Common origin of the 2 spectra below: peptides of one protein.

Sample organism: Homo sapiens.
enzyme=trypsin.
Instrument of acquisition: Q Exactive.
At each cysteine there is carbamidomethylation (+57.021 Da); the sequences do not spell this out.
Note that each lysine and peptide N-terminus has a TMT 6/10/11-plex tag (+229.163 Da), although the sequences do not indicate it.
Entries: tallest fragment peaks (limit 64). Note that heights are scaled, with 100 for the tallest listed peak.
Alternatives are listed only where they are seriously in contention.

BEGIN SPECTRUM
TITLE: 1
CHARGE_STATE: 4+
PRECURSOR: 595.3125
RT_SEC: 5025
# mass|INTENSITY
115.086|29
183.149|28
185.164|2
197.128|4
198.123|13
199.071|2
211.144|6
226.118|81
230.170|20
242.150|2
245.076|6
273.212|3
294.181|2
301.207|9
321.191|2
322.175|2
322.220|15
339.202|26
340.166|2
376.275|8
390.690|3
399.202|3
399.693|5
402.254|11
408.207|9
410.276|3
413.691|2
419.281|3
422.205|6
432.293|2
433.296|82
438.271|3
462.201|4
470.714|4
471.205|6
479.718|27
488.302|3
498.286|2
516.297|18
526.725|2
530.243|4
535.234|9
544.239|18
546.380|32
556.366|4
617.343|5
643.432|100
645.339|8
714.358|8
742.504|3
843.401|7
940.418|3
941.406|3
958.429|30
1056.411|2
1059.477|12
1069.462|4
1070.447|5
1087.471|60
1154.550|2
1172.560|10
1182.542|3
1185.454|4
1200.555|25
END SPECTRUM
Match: ATNES[Phospho]EDEIPQLVPIGK, probability 99%
Labelled peaks: 183.149 internal-IP-28 | 197.128 internal-VP | 198.123 internal-PQ-28 | 211.144 internal-IP | 226.118 internal-PQ | 230.170 cleaved tag | 242.150 internal-QL | 245.076 internal-ED | 273.212 a1 | 301.207 b1 | 322.220 y4^2 | 339.202 internal-IPQ | 376.275 y1 | 402.254 b2 | 433.296 y2 | 438.271 internal-PQLV | 488.302 a3 | 498.286 b3-18 | 516.297 b3 | 546.380 y3 | 617.343 a4 | 643.432 y4 | 645.339 b4 | 714.358 b5-98 | 742.504 y5 | 843.401 b6-98 | 958.429 b7-98 | 1056.411 b7 | 1087.471 b8-98 | 1185.454 b8 | 1200.555 b9-98

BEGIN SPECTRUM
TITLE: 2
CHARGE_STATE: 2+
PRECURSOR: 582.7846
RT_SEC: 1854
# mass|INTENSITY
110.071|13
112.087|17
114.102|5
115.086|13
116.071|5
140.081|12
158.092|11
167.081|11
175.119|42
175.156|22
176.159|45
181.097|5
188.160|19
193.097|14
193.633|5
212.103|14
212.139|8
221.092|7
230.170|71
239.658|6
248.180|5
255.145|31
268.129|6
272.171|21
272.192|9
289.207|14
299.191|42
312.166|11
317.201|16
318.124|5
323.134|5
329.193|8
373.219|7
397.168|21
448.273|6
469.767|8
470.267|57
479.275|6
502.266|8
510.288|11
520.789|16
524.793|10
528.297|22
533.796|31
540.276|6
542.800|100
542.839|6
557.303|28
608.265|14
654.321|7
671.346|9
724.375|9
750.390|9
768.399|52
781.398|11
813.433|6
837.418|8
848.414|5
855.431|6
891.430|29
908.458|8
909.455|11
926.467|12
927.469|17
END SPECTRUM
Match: S[Phospho]PNPSTPR, probability 99%
Labelled peaks: 112.087 immonium R-17 | 158.092 y1-17 | 175.119 y1 | 230.170 cleaved tag | 255.145 y2-17 | 272.171 y2 | 373.219 y3 | 397.168 b1 | 510.288 b3-98 | 533.796 parent-98^2 | 540.276 y5-17 | 557.303 y5 | 608.265 b3 | 654.321 y6-17 | 671.346 y6 | 750.390 y7-18 | 768.399 y7

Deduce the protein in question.
Ribosomal L1 domain-containing protein 1 (RSL1D1, O76021).

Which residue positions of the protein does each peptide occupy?
ATNESEDEIPQLVPIGK (357-373), SPNPSTPR (396-403).

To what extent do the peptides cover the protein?
5% coverage, from 25 of 490 residues.